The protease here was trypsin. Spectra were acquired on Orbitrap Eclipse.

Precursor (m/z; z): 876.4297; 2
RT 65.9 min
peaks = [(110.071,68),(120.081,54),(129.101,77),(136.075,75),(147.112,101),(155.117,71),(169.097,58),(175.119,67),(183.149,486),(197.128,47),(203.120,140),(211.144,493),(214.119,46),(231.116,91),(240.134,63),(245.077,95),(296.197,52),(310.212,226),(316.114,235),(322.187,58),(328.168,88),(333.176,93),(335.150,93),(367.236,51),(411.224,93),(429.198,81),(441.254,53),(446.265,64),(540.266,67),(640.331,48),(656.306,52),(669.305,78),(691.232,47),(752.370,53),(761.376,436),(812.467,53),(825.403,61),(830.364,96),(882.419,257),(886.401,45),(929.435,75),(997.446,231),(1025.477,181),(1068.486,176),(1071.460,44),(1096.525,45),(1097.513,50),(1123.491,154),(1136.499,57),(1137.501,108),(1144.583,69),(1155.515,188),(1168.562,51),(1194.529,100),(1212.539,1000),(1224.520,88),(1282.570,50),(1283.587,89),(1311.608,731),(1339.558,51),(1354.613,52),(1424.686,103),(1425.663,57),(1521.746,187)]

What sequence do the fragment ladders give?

Charge 2+ and m/z 876.4297 put the neutral mass of the precursor at 1750.845 Da.

In the y series, reading runs from the C-terminus and begins at water plus a proton (19.018):
y1 147.112: +128.094 = K
y3 411.224: +264.112 = a mass that would fit T + Y
y4 540.266: +129.042 = E
y5 669.305: +129.039 = E
y(n) 825.403: +156.098 = a mass that would fit R, or G + V
y(n) 882.419: +57.016 = G
y(n) 997.446: +115.027 = D
y(n) 1068.486: +71.040 = A
y(n) 1155.515: +87.029 = S
y(n) 1212.539: +57.024 = G
y(n) 1311.608: +99.069 = V
y(n) 1424.686: +113.078 = L/I
y(n) 1521.746: +97.060 = P
Step from the final y ion to the whole peptide (MH+): 230.11 = a mass that would fit E + T, or M + V

Reading from the N-terminal end, the b series starts at a proton (1.007):
b2 231.116: +230.109 = a mass that would fit E + T, or M + V
b3 328.168: +97.052 = P
b4 441.254: +113.086 = L/I

Sequence with mass gaps: {230.109}PLVGSADG{156.098}EE{264.112}K. Leu and Ile weigh the same, so both are written L.

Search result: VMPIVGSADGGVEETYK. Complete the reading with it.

VM weighs 230.109, for the gap of 230.109.
GV weighs 156.090, for the gap of 156.098.
TY weighs 264.111, for the gap of 264.112.
Its calculated mass is 1750.845 Da, and the precursor gives 1750.845.

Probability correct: 99%
Annotation: 129.101: y1-H2O | 136.075: imm Y | 147.112: y1 | 183.149: internal PI-CO | 203.120: a2 | 211.144: internal PI | 214.119: internal GGV | 231.116: b2 | 310.212: internal PIV | 328.168: b3 | 367.236: internal PIVG | 411.224: y3 | 441.254: b4 | 540.266: y4 | 656.306: y13++ | 669.305: y5 | 752.370: y15-H2O++ | 761.376: y15++ | 825.403: y7 | 882.419: y8 | 997.446: y9 | 1068.486: y10 | 1137.501: y11-H2O | 1155.515: y11 | 1194.529: y12-H2O | 1212.539: y12 | 1311.608: y13 | 1424.686: y14 | 1521.746: y15